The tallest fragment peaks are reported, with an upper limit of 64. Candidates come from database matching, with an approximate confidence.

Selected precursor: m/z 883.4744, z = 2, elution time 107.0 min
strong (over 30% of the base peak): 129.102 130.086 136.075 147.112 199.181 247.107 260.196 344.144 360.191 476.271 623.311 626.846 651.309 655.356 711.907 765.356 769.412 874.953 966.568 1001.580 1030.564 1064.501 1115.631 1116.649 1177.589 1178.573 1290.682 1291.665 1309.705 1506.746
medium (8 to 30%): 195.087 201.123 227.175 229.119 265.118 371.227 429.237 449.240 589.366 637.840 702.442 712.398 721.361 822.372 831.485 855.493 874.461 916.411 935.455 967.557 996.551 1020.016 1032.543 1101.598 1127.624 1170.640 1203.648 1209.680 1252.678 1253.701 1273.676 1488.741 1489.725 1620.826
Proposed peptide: LDDIGHNGLELISEIK (prob. 99%)
Formula: C77H128N20O27
Calculated monoisotopic mass: 1764.9258 Da
Matched intensity: 67%
Cleavages seen: 13 of 15
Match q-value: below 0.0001
Source protein: Probable transaldolase (tal, A0ABM5M2D4)
Neutral mass: 1764.934 Da
Residues the ladder does not order: L1-D2, S13-E14
Peak identities:
y1: 147.11
y2: 260.20
y4: 476.27
y5: 589.37
y6: 702.44
y7: 831.49
y9: 1001.58
y10: 1115.63
y11: 1252.68
y11^2: 626.85
y12: 1309.71
y12^2: 655.36
y13^2: 711.91
y14^2: 769.41
b2: 229.12
b3: 344.14
b6: 651.31
b7: 765.36
b8: 822.37
b9: 935.46
b10: 1064.50
b11: 1177.59
b12: 1290.68
b14: 1506.75
y1-H2O: 129.10
y1-NH3: 130.09
y3-H2O: 371.23
b14-H2O: 1488.74
b14-NH3: 1489.73
a2: 201.12
a6: 623.31
prec-H2O^2: 874.46
prec-NH3^2: 874.95
int(GH): 195.09
int(LI-CO): 199.18
int(LI): 227.18

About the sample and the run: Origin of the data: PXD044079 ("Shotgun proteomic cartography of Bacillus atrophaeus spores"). The origin of the sample is Bacillus atrophaeus ATCC 9372. Sample details: strain: ATCC 9372; material: spores; extract: SDS-PAGE single band, trypsin digest. Cleaved with trypsin. These spectra were measured on Q Exactive HF.